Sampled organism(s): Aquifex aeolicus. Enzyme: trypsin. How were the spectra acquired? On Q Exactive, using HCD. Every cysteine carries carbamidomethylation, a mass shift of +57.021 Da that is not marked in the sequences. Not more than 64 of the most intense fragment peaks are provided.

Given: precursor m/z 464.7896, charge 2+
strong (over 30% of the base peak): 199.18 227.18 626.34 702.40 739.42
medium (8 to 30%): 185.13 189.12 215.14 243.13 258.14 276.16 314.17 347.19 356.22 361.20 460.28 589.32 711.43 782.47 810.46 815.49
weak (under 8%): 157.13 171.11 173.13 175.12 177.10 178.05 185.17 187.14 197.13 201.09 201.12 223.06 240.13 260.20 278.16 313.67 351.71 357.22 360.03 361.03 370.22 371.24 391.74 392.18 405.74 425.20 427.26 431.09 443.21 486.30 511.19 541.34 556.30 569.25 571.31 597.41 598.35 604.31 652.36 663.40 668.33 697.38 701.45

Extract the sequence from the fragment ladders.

At charge 2+, a precursor m/z of 464.7896 gives a neutral mass of 927.565 Da.

Series: y; read from: C-terminus; start: water plus a proton (19.018):
y2 276.16: +257.14 = a gap, perhaps E + K, or R + T
y3 347.19: +71.03 = A
y4 460.28: +113.09 = L/I
y5 589.32: +129.04 = E
y6 702.40: +113.08 = L/I
y7 815.49: +113.09 = L/I
Last y ion to whole peptide (MH+): 113.08 = L/I

Beginning at a proton (1.007), read the b ions from the N-terminus:
b2 227.18: +226.17 = a gap consistent with L/I + L/I
b? 782.47: +555.29 = an open gap
What is left from the last b ion to MH+ less water: 128.09 = K

Joining the ladders at b 782.47 and y 276.16: 129.05 = E

The match is LLLELAEK (calculated mass 927.564 Da). The mass differences alone cannot distinguish L from I.

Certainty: secure, 99%
Peak labels: 702.40 y6 | 199.18 a2 | 227.18 b2 | 815.49 y7 | 460.28 y4 | 589.32 y5 | 356.22 internal LLE | 347.19 y3 | 243.13 internal LE | 782.47 b7 | 215.14 internal LE-CO | 276.16 y2 | 258.14 y2-H2O | 314.17 internal ELA | 185.13 internal LA | 157.13 internal LA-CO | 427.26 internal LELA | 571.31 y5-H2O | 443.21 internal ELAE | 201.09 internal AE | 351.71 y6^2